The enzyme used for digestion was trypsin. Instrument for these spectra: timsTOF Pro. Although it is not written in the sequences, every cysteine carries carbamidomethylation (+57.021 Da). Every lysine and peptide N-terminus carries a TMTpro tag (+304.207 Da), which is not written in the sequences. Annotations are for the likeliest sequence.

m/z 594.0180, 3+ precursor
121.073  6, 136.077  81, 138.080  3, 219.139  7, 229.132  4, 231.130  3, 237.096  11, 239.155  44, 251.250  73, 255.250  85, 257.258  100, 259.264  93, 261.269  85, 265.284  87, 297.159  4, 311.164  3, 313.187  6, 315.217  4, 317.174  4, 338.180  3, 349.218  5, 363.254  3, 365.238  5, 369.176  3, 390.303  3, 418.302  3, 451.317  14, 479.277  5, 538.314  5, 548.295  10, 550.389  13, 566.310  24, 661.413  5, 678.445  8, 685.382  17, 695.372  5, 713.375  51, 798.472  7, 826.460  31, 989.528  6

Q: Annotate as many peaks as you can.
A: {"immonium Y": 136.077, "y_1": 451.317, "b_2": 479.277, "a_3": 538.314, "b_3-H2O": 548.295, "y_2": 550.389, "b_3": 566.310, "y_3-NH3": 661.413, "y_3": 678.445, "a_4": 685.382, "b_4-H2O": 695.372, "b_4": 713.375, "b_5": 826.460, "b_6": 989.528}

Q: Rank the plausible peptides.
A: SSSFLYLQVK
Confidence: 0.99
Alternatives: none

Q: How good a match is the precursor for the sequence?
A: The calculated m/z equals 594.0215; accordingly, the error equals -5.9 ppm.

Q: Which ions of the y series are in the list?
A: y1, y2 and y3.